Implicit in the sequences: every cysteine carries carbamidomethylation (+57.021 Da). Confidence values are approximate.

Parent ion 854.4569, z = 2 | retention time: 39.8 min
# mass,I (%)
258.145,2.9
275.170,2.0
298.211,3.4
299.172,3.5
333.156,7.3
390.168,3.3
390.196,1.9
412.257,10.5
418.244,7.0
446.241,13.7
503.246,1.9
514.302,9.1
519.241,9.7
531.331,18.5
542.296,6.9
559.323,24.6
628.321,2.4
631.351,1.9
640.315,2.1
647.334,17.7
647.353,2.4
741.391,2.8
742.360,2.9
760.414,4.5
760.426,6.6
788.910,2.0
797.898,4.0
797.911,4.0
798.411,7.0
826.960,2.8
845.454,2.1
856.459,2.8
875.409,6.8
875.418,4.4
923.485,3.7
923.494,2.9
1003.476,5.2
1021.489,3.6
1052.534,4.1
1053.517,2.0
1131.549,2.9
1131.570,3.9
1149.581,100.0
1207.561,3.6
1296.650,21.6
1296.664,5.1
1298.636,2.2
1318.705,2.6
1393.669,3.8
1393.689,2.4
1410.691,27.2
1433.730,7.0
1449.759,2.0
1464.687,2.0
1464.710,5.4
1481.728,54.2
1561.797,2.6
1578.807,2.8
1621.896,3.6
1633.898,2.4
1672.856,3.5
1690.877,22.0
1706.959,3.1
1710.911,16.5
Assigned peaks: 258.15 -> y2-NH3; 275.17 -> y2; 298.21 -> b3; 299.17 -> int. LAN; 333.16 -> int. ANF; 390.17 -> int. PEY; 390.20 -> y3; 412.26 -> b4; 446.24 -> int. LANF; 519.24 -> y4; 531.33 -> a5; 542.30 -> b5-NH3; 559.32 -> b5; 640.32 -> y10-NH3^2; 647.33 -> y5; 760.43 -> y6; 788.91 -> y13-H2O^2; 797.91 -> y13^2; 798.41 -> y13^2 13C; 845.45 -> p-H2O^2; 923.49 -> y7; 1052.53 -> y8; 1131.57 -> y9-H2O; 1149.58 -> y9; 1296.65 -> y10; 1318.71 -> b11; 1393.67 -> y11-NH3; 1410.69 -> y11; 1433.73 -> b12; 1464.71 -> y12-NH3; 1481.73 -> y12; 1561.80 -> b13
Suggested sequence: ILANFPEYLKEDQK, probability 0.99
Modifications: none
Theoretical neutral mass: 1706.8879 Da
Precursor error: +6.6 ppm
From protein: Isocitrate dehydrogenase [NADP] (D1632_09180, A0A3M7LB53)
Organism: Chryseobacterium nematophagum
Measured neutral mass: 1706.899 Da

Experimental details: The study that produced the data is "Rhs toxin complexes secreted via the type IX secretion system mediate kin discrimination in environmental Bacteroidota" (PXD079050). Sample species: Chryseobacterium nematophagum. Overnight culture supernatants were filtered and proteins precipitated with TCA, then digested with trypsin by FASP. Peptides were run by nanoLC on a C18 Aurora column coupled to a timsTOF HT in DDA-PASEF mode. Proteins were cut into peptides with trypsin. The mass spectrometer was timsTOF HT.